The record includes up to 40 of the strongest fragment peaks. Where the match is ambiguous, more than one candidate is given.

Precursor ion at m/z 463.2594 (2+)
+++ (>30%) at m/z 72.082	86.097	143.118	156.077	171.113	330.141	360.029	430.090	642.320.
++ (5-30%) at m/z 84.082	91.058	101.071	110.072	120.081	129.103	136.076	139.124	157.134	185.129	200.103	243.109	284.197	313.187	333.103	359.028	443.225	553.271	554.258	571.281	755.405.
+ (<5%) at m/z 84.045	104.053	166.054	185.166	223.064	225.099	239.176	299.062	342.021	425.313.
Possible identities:
- AVIAQISSH, 0.99
Modifications: none | Formula: C40H68N12O13 | Theoretical neutral mass: 924.5029 Da | Mass error: +1.5 ppm | Explained intensity: 69% | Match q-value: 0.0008 | Protein: Disintegrin and metalloproteinase domain-containing protein 10 (ADAM10, O14672) | Species: Homo sapiens | Measured neutral mass: 924.504 Da
Peak assignments: 72.08 = immonium V | 84.05 = immonium Q-NH3 | 86.10 = immonium L/I | 101.07 = immonium Q | 110.07 = immonium H | 143.12 = a_2 | 156.08 = y_1 | 157.13 = int. IA-CO | 171.11 = b_2 | 185.13 = int. IA | 200.10 = int. AQ | 225.10 = y_2-H2O | 243.11 = y_2 | 284.20 = b_3 | 313.19 = int. IAQ | 330.14 = y_3 | 443.23 = y_4 | 553.27 = y_5-H2O | 554.26 = y_5-NH3 | 571.28 = y_5 | 642.32 = y_6 | 755.41 = y_7

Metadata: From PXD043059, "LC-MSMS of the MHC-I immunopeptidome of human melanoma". Species sampled: Homo sapiens. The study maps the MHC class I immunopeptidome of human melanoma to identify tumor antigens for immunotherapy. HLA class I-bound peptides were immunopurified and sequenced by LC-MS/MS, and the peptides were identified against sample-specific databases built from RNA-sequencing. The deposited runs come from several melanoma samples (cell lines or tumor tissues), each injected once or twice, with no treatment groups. Experimental condition: extract: MHC class I immunoprecipitated peptides. Keep in mind that nobody digested this sample with a protease before measuring it. MS instrument: orbitrap.